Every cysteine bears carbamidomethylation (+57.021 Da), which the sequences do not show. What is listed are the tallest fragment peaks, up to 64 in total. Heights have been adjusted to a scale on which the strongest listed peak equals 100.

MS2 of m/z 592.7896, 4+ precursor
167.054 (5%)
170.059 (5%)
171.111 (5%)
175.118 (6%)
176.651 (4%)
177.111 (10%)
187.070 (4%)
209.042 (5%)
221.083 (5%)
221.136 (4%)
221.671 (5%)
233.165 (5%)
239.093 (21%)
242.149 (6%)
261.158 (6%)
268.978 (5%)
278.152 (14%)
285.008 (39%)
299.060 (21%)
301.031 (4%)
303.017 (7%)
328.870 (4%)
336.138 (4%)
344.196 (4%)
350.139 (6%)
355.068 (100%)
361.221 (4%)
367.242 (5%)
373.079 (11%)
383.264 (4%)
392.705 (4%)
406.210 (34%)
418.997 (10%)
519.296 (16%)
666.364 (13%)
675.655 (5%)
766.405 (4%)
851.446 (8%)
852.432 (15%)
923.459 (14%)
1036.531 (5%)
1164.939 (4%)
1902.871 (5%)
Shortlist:
#1 ADYWMPLRPESDGALFLGAMK (highly likely)
Mods: none | Mass error: -4.2 ppm | Matched intensity: 23% | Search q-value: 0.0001 | Observed mass: 2367.129 Da
Interpreted peaks: b2 at 187.070; internal GAL at 242.149; y2 at 278.152; b3 at 350.139; internal PLR at 367.242; y4 at 406.210; y5 at 519.296; y6 at 666.364; y16++ at 851.446

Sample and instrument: Sample source (organism): Nitrospira moscoviensis. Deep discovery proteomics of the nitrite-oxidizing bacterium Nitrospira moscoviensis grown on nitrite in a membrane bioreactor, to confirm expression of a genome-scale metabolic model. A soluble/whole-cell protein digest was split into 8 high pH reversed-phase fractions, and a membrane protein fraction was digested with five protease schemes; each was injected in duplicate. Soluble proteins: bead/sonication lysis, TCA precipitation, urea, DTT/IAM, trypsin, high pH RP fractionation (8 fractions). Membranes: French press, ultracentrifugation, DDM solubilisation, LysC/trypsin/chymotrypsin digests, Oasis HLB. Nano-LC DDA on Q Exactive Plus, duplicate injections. Conditions of this sample: run type: fraction series; strain: M-1; genome: NZ_CP011801.1; material: cells; medium: NOB mineral salts medium with nitrite; setting: membrane bioreactor, steady state; extract: soluble protein fraction, high pH reversed-phase fractionated; fraction: high pH fraction 7. The peptides come from proteins digested with trypsin.